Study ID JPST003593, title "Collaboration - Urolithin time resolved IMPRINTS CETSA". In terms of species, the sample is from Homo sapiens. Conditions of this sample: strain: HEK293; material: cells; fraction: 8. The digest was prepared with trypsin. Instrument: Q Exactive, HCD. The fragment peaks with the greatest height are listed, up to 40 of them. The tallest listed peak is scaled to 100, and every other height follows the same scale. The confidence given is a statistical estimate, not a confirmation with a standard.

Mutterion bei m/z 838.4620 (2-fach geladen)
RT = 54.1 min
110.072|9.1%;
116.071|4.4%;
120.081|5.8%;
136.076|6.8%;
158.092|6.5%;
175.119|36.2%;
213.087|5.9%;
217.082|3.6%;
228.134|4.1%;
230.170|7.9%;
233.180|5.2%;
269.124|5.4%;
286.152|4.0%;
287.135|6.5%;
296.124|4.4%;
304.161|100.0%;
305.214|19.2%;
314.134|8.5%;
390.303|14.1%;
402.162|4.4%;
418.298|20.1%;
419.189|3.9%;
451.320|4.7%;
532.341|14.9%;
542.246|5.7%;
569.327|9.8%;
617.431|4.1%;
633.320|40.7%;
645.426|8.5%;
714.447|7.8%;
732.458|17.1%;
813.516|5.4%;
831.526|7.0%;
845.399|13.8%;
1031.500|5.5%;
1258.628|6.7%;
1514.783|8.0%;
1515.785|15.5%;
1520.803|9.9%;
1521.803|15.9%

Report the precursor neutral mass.
Subtract 1.00728 from the m/z and multiply the result by 2: 1674.909 Da.

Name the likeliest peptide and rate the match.
1) (tmtpro)-INLSVPDTIDER - very strong

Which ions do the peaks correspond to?
* 304.161 = y(2)
* 633.320 = y(5)
* 175.119 = y(1)
* 418.298 = b(1)
* 305.214 = intact tag
* 732.458 = b(4)
* 532.341 = b(2)
* 390.303 = a(1)
* 845.399 = y(7)
* 645.426 = b(3)
* 314.134 = internal PDT
* 714.447 = b(4)-H2O
* 831.526 = b(5)
* 1258.628 = y(11)
* 287.135 = y(2)-NH3
* 158.092 = y(1)-NH3
* 213.087 = internal PD
* 542.246 = internal PDTID
* 1031.500 = y(9)
* 813.516 = b(5)-H2O
* 402.162 = y(3)-NH3
* 296.124 = internal PDT-H2O
* 617.431 = a(3)
* 228.134 = internal NL
* 286.152 = y(2)-H2O
* 419.189 = y(3)
* 217.082 = internal DT

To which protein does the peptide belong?
Plastin-2 (LCP1, P13796), residues 167 to 178 (other genes whose proteins hold it: 1).

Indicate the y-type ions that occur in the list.
y1, y2, y3, y5, y7, y9 and y11.